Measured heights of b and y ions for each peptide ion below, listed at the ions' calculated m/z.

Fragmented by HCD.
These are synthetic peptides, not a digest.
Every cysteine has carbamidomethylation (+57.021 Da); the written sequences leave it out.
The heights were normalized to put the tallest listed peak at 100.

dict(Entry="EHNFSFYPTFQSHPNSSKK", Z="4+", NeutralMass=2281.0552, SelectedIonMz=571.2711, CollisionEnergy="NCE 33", mz=[147.113, 267.109, 275.208, 330.687, 362.240, 381.152, 381.664, 442.733, 449.272, 453.233, 506.762, 528.220, 580.296, 615.252, 630.820, 660.367, 679.347, 718.345, 760.878, 762.321, 797.426, 884.458, 917.403, 925.384, 1012.517, 1159.585], intensity=[24, 13, 4, 7, 3, 12, 3, 3, 4, 31, 3, 13, 28, 18, 29, 47, 100, 2, 4, 37, 10, 16, 3, 9, 6, 5], ion=["y1+", "b2+", "y2+", "y6++", "y3+", "b3+", "b6++", "y8++", "y4+", "y12+++", "y9++", "b4+", "y10++", "b5+", "y11++", "y6+", "y12++", "y18+++", "y13++", "b6+", "y7+", "y8+", "b15++", "b7+", "y9+", "y10+"])

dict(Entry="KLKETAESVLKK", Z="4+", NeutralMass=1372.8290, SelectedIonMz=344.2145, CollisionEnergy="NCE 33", mz=[147.113, 194.650, 242.186, 275.208, 370.281, 388.292, 487.360, 502.785, 574.392, 703.435], intensity=[98, 7, 100, 92, 9, 73, 15, 10, 49, 25], ion=["y1+", "y3++", "b2+", "y2+", "b3+", "y3+", "y4+", "y9++", "y5+", "y6+"])

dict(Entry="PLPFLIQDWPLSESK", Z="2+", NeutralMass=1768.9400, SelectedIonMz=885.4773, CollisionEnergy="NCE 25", mz=[147.113, 211.144, 234.145, 450.219, 455.265, 568.349, 660.356, 681.433, 780.409, 809.492, 836.951, 846.436, 924.519, 961.463, 1089.521, 1110.598, 1202.605, 1315.689, 1462.758, 1559.810], intensity=[1, 6, 4, 3, 4, 9, 10, 6, 100, 3, 6, 8, 3, 8, 13, 4, 13, 6, 2, 11], ion=["y1+", "b2+", "y2+", "y4+", "b4+", "b5+", "y6+", "b6+", "y13++", "b7+", "y14++", "y7+", "b8+", "y8+", "y9+", "b9+", "y10+", "y11+", "y12+", "y13+"])

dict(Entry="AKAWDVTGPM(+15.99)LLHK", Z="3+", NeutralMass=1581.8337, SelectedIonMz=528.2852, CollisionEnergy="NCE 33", mz=[147.113, 200.139, 229.132, 255.674, 271.176, 284.172, 286.645, 329.191, 336.179, 377.718, 386.703, 397.256, 406.228, 415.214, 456.752, 457.256, 463.740, 506.286, 510.340, 537.258, 563.800, 572.283, 656.840, 657.375, 671.351, 692.358, 754.428, 772.399, 811.449, 829.420, 912.497, 1011.566, 1073.508, 1126.593, 1299.677], intensity=[38, 58, 3, 2, 22, 58, 10, 2, 3, 73, 9, 23, 62, 10, 44, 33, 3, 9, 30, 6, 11, 83, 12, 25, 47, 16, 65, 8, 100, 21, 70, 13, 3, 22, 2], ion=["y1+", "b2+", "b4++", "y4++", "b3+", "y2+", "b5++", "y5++", "b6++", "y6++", "b7++", "y3+", "y7++", "b8++", "y8++", "b4+", "b9++", "y9++", "y4+", "b10++", "y10++", "b5+", "y11++", "y5+", "b6+", "y12++", "y6+", "b7+", "y7+", "b8+", "y8+", "y9+", "b10+", "y10+", "b12+"])

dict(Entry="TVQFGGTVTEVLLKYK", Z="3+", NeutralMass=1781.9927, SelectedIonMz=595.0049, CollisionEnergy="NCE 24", mz=[147.113, 201.123, 310.176, 329.182, 332.723, 382.257, 438.271, 446.779, 476.250, 497.303, 533.272, 546.837, 551.355, 597.361, 625.871, 654.382, 664.439, 691.341, 727.916, 791.946, 818.951, 841.480, 993.598, 1092.666, 1250.735, 1307.757], intensity=[1, 35, 2, 10, 1, 1, 2, 1, 2, 2, 1, 2, 1, 2, 4, 23, 2, 1, 47, 100, 1, 1, 2, 1, 1, 2], ion=["y1+", "b2+", "y2+", "b3+", "y5++", "y6++", "y3+", "y7++", "b4+", "y8++", "b5+", "y9++", "y4+", "y10++", "y11++", "y12++", "y5+", "b7+", "y13++", "y14++", "b15++", "y15++", "y8+", "y9+", "y11+", "y12+"])

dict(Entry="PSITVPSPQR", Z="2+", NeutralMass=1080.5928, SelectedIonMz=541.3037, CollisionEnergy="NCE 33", mz=[175.119, 185.092, 292.661, 298.176, 342.195, 399.224, 400.230, 487.262, 498.292, 584.315, 683.383, 784.431, 897.515, 984.547], intensity=[34, 30, 7, 11, 3, 13, 6, 4, 8, 100, 29, 20, 5, 5], ion=["y1+", "b2+", "y5++", "b3+", "y6++", "b4+", "y3+", "y4+", "b5+", "y5+", "y6+", "y7+", "y8+", "y9+"])

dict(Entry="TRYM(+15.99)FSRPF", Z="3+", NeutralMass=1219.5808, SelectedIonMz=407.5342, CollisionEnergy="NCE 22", mz=[166.086, 211.113, 253.640, 258.156, 263.139, 284.631, 327.174, 358.165, 400.692, 401.681, 419.240, 421.219, 479.732, 482.223, 506.272, 528.258, 560.274, 568.255, 653.341, 715.323, 800.376], intensity=[6, 4, 3, 25, 10, 31, 6, 3, 6, 4, 22, 60, 13, 26, 100, 2, 27, 49, 99, 4, 4], ion=["y1+", "b3++", "y4++", "b2+", "y2+", "b4++", "y5++", "b5++", "y6++", "b6++", "y3+", "b3+", "b7++", "y7++", "y4+", "b8++", "y8++", "b4+", "y5+", "b5+", "y6+"])

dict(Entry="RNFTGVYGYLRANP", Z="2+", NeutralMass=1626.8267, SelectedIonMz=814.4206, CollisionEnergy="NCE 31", mz=[116.071, 230.114, 271.151, 519.267, 529.756, 664.349, 675.357, 699.867, 756.889, 790.421, 838.421, 895.442, 953.484, 1058.505, 1109.574, 1171.589, 1210.621, 1357.690, 1471.733], intensity=[33, 12, 10, 9, 7, 81, 29, 25, 100, 28, 33, 35, 30, 42, 23, 22, 21, 24, 50], ion=["y1+", "y2+", "b2+", "b4+", "b9++", "b11++", "b6+", "b12++", "b13++", "y7+", "b7+", "b8+", "y8+", "b9+", "y10+", "b10+", "y11+", "y12+", "y13+"])

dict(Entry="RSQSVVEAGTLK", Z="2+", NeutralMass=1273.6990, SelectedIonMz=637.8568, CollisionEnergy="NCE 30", mz=[147.113, 260.197, 361.245, 393.709, 418.266, 429.227, 457.738, 489.303, 618.346, 657.368, 786.410, 857.448, 914.469, 1015.517, 1128.601], intensity=[100, 75, 6, 6, 15, 5, 15, 41, 6, 25, 55, 21, 27, 75, 60], ion=["y1+", "y2+", "y3+", "b7++", "y4+", "b8++", "b9++", "y5+", "y6+", "b6+", "b7+", "b8+", "b9+", "b10+", "b11+"])

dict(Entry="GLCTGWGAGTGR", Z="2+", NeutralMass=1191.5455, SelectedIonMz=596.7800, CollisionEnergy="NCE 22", mz=[171.113, 175.119, 232.140, 331.143, 333.188, 390.210, 432.191, 461.247, 489.213, 511.727, 518.268, 568.269, 675.292, 704.347, 732.313, 761.369, 803.350, 860.372, 862.417, 961.420, 1022.447], intensity=[8, 2, 7, 35, 4, 21, 10, 12, 11, 100, 64, 3, 19, 33, 4, 50, 7, 2, 55, 3, 18], ion=["b2+", "y1+", "y2+", "b3+", "y3+", "y4+", "b4+", "y5+", "b5+", "y10++", "y6+", "y11++", "b6+", "y7+", "b7+", "y8+", "b8+", "b9+", "y9+", "b10+", "y10+"])

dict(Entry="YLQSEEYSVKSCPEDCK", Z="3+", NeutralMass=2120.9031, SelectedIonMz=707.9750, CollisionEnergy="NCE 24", mz=[147.113, 277.155, 307.143, 405.213, 422.170, 512.215, 605.266, 648.266, 686.797, 751.319, 808.296, 815.840, 859.356, 895.328, 923.385, 979.927, 1023.423, 1209.524, 1372.587], intensity=[4, 21, 12, 7, 3, 3, 7, 8, 11, 12, 2, 11, 73, 7, 100, 14, 4, 3, 2], ion=["y1+", "b2+", "y2+", "b3+", "y3+", "y8++", "y10++", "y5+", "y11++", "y12++", "y6+", "y13++", "y14++", "y7+", "y15++", "y16++", "y8+", "y10+", "y11+"])

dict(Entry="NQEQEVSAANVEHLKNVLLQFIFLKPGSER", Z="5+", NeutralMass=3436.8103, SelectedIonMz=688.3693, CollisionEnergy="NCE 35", mz=[175.119, 225.126, 243.109, 273.138, 304.162, 337.185, 372.151, 393.727, 448.215, 467.261, 500.210, 523.803, 545.268, 597.338, 629.253, 661.367, 668.066, 673.363, 713.753, 717.909, 728.321, 756.767, 774.451, 786.447, 789.790, 815.353, 823.985, 827.804, 851.483, 875.162, 881.007, 904.173, 933.515, 937.196, 945.054, 980.210, 1001.596, 1046.599, 1070.125, 1134.647, 1184.181, 1193.668, 1276.721, 1321.726, 1434.810, 1547.894], intensity=[13, 2, 54, 16, 1, 9, 23, 3, 7, 16, 13, 13, 100, 15, 23, 12, 1, 25, 3, 14, 3, 3, 7, 16, 3, 1, 2, 7, 10, 6, 3, 15, 26, 2, 4, 1, 2, 12, 3, 2, 1, 9, 2, 4, 1, 1], ion=["y1+", "y6+++", "b2+", "y5++", "y2+", "y6++", "b3+", "y7++", "y4+", "y8++", "b4+", "y9++", "y5+", "y10++", "b5+", "y11++", "y17+++", "y6+", "y18+++", "y12++", "b6+", "y19+++", "y13++", "y7+", "y20+++", "b7+", "y14++", "y21+++", "y22+++", "y23+++", "y15++", "y24+++", "y8+", "y25+++", "y16++", "y26+++", "y17++", "y9+", "y18++", "y19++", "y20++", "y10+", "y22++", "y11+", "y12+", "y13+"])

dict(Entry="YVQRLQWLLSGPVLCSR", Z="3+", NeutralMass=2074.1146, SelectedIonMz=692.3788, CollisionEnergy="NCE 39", mz=[175.119, 262.151, 263.139, 268.136, 366.197, 391.198, 394.724, 422.182, 487.764, 535.266, 544.306, 547.299, 634.334, 644.348, 660.383, 731.387, 842.969, 875.440, 906.999, 907.493, 974.521, 988.524, 1087.605, 1101.609, 1200.689, 1287.688, 1344.742], intensity=[29, 10, 9, 5, 14, 4, 2, 24, 8, 56, 6, 16, 27, 2, 12, 56, 2, 100, 7, 7, 46, 49, 26, 7, 4, 5, 3], ion=["y1+", "y2+", "b2+", "y4++", "y6++", "b3+", "b6++", "y3+", "b7++", "y4+", "b8++", "b4+", "y5+", "y11++", "b5+", "y6+", "y14++", "y8+", "y15++", "b15++", "b7+", "y9+", "b8+", "y10+", "b9+", "y11+", "b11+"])